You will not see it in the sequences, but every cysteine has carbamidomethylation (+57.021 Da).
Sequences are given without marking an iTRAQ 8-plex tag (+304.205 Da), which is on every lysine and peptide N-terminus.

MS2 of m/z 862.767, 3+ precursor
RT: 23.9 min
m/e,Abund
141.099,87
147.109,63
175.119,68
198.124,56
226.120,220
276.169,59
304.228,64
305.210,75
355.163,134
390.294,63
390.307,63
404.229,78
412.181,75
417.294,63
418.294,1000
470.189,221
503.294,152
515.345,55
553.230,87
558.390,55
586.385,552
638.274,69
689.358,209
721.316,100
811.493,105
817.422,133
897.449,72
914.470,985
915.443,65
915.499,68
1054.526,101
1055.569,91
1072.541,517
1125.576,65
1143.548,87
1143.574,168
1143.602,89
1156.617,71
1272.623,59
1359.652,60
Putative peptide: LPAPQEDTASEAGTPQGEVQTR (0.99)
Matched intensity: 86% | Cleavages seen: 17 of 21 | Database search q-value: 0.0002 | Protein: RNA-binding protein Raly (Raly, Q64012) | Location: 261-282 | Taxon: Mus musculus | Measured neutral mass: 2585.279 Da
Matched peaks:
175.119  y1
198.124  internal-PQ-CO
226.120  internal-PQ
276.169  y2
355.163  internal-PQE
390.307  a1
404.229  y3
412.181  internal-PQGE
418.294  b1
470.189  internal-PQED
503.294  y4
515.345  b2
558.390  a3
586.385  b3
638.274  internal-PAPQED
689.358  y6
811.493  b5
817.422  y7
897.449  y8-NH3
914.470  y8
1054.526  y10-H2O
1055.569  b7
1072.541  y10
1125.576  y11-H2O
1143.574  y11
1156.617  b8
1272.623  y12
1359.652  y13

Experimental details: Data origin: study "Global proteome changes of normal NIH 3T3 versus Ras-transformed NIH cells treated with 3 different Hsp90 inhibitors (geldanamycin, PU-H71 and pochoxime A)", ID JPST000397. The analysed material came from Mus musculus. Sample conditions: material: cultured fibroblast cells; time: 24 h treatment; medium: DMEM with 10% fetal bovine serum; mixed in run: normal NIH-3T3 and Ras-transformed NIH-3T3 cells treated with vehicle (DMSO), geldanamycin, PU-H71 or pochoxime A. For digestion, trypsin was used. The instrument used was TripleTOF 5600.